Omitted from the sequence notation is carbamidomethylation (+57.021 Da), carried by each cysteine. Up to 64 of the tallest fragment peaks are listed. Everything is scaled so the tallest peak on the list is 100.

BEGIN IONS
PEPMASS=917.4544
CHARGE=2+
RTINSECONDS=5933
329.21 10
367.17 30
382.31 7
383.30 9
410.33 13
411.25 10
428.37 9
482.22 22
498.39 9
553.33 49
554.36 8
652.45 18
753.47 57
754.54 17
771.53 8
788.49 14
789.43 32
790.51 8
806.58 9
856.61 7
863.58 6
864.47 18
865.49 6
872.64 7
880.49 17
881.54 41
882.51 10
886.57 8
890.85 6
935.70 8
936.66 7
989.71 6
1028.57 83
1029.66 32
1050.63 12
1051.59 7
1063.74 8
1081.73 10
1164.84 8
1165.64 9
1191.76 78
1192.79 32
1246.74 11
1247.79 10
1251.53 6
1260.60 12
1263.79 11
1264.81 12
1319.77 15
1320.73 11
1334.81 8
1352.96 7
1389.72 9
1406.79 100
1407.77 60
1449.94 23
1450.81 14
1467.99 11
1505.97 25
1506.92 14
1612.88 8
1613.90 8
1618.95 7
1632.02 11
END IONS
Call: QSLVSQYFQTVADYGK
Certainty: 0.99
PTMs: none | Chemical formula: C83H124N20O27 | Calculated mass: 1832.8945 Da | Error: -0.1 ppm | Explained intensity: 80% | Bond coverage: 12 of 15 | Specificity: one end was not made by the enzyme
Annotated peaks: {"329.21": "b3", "367.17": "y3", "410.33": "b4-H2O", "428.37": "b4", "482.22": "y4", "498.39": "b5-NH3", "553.33": "y5", "554.36": "y5 isotope", "652.45": "y6", "753.47": "y7", "754.54": "y7 isotope", "788.49": "b7-H2O", "789.43": "b7-NH3", "790.51": "b7-NH3 isotope", "806.58": "b7", "863.58": "y8-H2O", "864.47": "y8-NH3", "865.49": "y8-NH3 isotope", "881.54": "y8", "882.51": "y8 isotope", "1028.57": "y9", "1029.66": "y9 isotope", "1063.74": "b9-H2O", "1081.73": "b9", "1164.84": "b10-H2O", "1165.64": "b10-NH3", "1191.76": "y10", "1192.79": "y10 isotope", "1263.79": "b11-H2O", "1319.77": "y11", "1320.73": "y11 isotope", "1334.81": "b12-H2O", "1352.96": "b12", "1389.72": "y12-NH3", "1406.79": "y12", "1407.77": "y12 isotope", "1505.97": "y13", "1506.92": "y13 isotope", "1612.88": "b14-H2O", "1613.90": "b14-H2O isotope", "1618.95": "y14"}

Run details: Digestion of the proteins employed trypsin. The instrument was LTQ Orbitrap Velos, and the fragmentation method was CID. Fragment masses are of low resolution, good to about 0.5 m/z.